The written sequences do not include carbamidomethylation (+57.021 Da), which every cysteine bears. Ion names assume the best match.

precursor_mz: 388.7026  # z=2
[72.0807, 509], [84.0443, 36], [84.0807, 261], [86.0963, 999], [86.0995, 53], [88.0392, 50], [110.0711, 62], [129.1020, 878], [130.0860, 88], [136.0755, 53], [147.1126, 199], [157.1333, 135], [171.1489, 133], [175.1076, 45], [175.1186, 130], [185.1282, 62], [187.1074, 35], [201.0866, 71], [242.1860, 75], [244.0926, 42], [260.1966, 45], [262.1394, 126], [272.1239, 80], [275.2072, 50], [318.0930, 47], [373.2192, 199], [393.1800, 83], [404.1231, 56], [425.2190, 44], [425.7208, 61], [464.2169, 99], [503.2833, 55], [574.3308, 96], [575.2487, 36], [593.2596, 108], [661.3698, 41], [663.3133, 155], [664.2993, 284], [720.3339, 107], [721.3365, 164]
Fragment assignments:
  84.0443 imm Q-NH3
  84.0807 imm K-NH3
  86.0963 imm L/I
  129.1020 y1-H2O
  130.0860 y1-NH3
  147.1126 y1
  157.1333 a2
  185.1282 b2
  262.1394 y2
  393.1800 y3
  464.2169 y4
  575.2487 y5-NH3
  663.3133 y6
Peptide call: IAQAMN[Deamidated]K
Assignment confidence: 99%
Elemental formula: C32H57N9O11S; Monoisotopic mass: 775.3898 Da; Explained intensity: 54%; Bond coverage: 6 of 6; Precursor neutral mass: 775.391 Da; Stretches of unproven order: none

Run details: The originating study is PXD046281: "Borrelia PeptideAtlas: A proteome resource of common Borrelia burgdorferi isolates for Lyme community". Sample: Borreliella burgdorferi. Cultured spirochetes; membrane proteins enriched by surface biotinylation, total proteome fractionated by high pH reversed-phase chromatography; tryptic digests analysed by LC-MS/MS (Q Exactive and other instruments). The sample: run type: fraction series; strain: B31-5A4; extract: total proteome, high pH reversed-phase fractionation; fraction: fraction 4.